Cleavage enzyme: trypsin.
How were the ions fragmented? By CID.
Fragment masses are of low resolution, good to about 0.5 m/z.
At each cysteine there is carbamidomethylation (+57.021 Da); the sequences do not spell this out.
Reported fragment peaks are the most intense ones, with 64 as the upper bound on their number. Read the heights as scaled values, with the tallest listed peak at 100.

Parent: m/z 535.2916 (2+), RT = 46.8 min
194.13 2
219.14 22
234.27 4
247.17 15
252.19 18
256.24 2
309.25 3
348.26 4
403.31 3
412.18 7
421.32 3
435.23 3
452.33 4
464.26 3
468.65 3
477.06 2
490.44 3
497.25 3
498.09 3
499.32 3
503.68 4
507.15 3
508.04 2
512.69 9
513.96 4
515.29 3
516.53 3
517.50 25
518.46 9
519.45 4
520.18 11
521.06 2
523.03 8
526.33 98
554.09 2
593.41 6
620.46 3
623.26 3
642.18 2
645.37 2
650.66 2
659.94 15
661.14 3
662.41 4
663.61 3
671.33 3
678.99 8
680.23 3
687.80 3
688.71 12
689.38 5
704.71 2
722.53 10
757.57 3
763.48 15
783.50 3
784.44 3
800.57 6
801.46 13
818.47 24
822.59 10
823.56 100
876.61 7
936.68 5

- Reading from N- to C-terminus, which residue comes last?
  K = lysine.

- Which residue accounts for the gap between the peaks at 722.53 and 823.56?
  The gap equals 101.03 and corresponds to threonine (T), which has a residue mass of 101.05.

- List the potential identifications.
  FVTENNIPK(+8) (prob. 95%)

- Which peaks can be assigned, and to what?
  219.14 is a2; 234.27 is y2-H2O; 247.17 is b2; 252.19 is y2; 526.33 is parent-H2O++; 593.41 is y5; 722.53 is y6; 801.46 is b7-NH3; 818.47 is b7; 823.56 is y7

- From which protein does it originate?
  Uncharacterized protein (NWMN_0369, A0A0H3K690), residues 125 to 133.

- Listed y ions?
  y2, y5, y6 and y7.